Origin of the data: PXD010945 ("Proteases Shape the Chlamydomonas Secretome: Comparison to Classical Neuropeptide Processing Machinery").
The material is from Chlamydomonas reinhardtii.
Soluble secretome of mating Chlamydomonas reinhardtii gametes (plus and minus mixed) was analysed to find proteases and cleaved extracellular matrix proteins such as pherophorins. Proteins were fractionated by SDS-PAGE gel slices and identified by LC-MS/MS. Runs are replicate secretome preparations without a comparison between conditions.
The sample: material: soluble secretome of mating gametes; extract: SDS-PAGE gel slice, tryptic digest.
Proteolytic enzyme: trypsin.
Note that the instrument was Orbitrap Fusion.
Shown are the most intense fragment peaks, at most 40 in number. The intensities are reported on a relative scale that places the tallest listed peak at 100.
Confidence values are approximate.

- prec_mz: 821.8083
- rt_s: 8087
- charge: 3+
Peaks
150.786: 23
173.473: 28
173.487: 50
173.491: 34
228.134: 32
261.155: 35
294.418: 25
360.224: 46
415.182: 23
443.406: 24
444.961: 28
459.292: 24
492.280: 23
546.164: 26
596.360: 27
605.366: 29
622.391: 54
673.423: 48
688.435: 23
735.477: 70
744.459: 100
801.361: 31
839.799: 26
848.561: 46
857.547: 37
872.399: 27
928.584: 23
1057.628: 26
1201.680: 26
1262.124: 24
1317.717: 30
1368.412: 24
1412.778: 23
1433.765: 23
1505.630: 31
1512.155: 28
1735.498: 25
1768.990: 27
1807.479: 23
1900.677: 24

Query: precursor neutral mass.
2462.403 Da; that is (m/z − 1.00728) times 3.

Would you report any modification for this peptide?
Negative.

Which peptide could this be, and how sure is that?
LNAPLLIIAEDVSGEALATLVVNK
Match confidence: near certain, 99%
Next best: -

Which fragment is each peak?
{"b2": 228.134, "y2": 261.155, "y3": 360.224, "AEDV internal": 415.182, "y4": 459.292, "b5-NH3": 492.280, "b6-NH3": 605.366, "b6": 622.391, "y6": 673.423, "b7": 735.477, "y7": 744.459, "b8": 848.561, "y8": 857.547, "y9": 928.584, "y10": 1057.628, "y12": 1201.680}

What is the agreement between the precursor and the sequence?
+1.4 ppm, based on a calculated m/z of 821.8071.

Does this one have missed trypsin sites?
No, none.

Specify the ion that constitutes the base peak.
m/z: 744.459 | Ion: y7 | Description: the last 7 residues (ATLVVNK), charge 1+

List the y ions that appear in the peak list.
y2, y3, y4, y6, y7, y8, y9, y10 and y12.